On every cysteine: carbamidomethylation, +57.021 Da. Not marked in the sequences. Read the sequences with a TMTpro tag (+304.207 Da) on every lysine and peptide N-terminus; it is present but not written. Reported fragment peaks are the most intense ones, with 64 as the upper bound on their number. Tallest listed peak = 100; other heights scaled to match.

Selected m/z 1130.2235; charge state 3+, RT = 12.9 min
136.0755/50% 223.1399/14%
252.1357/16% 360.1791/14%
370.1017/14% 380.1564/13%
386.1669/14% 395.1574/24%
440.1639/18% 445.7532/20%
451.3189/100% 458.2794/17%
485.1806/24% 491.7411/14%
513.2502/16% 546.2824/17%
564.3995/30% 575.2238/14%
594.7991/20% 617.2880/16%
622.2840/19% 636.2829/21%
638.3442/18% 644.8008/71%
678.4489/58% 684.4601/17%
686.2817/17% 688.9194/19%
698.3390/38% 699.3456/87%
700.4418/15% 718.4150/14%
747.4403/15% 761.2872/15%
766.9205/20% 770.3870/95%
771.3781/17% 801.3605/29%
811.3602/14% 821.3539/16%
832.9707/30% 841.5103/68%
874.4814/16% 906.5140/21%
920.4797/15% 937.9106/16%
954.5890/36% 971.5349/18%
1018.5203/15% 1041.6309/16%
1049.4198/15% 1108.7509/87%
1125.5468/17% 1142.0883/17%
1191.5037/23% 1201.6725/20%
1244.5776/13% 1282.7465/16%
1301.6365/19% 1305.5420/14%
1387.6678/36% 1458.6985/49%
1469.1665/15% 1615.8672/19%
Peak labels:
immonium Y	136.0755
y1+	451.3189
y2+	564.3995
y3+	678.4489
b3+	699.3456
b4+	770.3870
y4+	841.5103
y5+	954.5890
y6+	1041.6309
b8+	1125.5468
y7+	1201.6725
y21-NH3++	1301.6365
b10+	1387.6678
b11+	1458.6985
Putative IDs:
- CAYAPSGNYVACGGLDNICSIYNLK (99%)
Modified residues: only the fixed ones
Calculated mass: 3387.6547 Da
Precursor mass error: -1.8 ppm
Matched intensity: 40%
Cleavages seen: 12 of 24
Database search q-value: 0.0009
Order not fixed by the main ion series: C1-Y3, P5-N8, Y9-V10, C12-I18

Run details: Source organism: Homo sapiens. Proteins were subjected to digestion with trypsin. The instrument in this experiment was Orbitrap Astral; ions were fragmented by HCD.